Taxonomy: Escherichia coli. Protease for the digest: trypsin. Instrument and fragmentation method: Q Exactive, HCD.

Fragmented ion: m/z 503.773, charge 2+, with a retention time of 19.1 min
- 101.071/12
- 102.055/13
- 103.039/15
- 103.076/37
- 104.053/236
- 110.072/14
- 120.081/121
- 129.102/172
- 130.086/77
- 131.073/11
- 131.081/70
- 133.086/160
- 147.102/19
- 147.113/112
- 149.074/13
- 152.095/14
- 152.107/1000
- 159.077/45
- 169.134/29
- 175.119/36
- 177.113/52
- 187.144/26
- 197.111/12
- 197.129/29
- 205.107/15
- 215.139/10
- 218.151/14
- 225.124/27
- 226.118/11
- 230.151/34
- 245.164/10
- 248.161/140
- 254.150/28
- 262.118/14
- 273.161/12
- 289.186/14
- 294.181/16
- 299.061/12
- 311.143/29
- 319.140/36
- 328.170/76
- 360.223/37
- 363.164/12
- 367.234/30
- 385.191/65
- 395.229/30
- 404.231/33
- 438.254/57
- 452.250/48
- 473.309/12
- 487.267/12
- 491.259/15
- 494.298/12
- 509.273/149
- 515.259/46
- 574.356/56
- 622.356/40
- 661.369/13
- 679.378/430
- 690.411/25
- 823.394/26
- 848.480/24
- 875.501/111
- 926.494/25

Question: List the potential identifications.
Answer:
1. MK(cr)GIGGFTK (confidence 99%)

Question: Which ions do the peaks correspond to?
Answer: {"104.053": "immonium M", "120.081": "immonium F", "129.102": "y1-H2O", "130.086": "y1-NH3", "147.113": "y1", "230.151": "y2-H2O", "248.161": "y2", "254.150": "K(cr)G internal", "262.118": "GGF internal", "311.143": "b2-NH3", "328.170": "b2", "363.164": "GGFT internal", "367.234": "K(cr)GI internal", "385.191": "b3", "395.229": "y3", "438.254": "y8^2", "452.250": "y4", "491.259": "y5-H2O", "509.273": "y5", "622.356": "y6", "661.369": "y7-H2O", "679.378": "y7", "875.501": "y8"}

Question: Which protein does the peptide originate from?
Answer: ATP synthase subunit a (atpB, P0AB99), residues 168 to 176.

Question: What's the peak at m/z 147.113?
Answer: At m/z 147.113 the ion is y1, which denotes the last residue (K), charge 1+.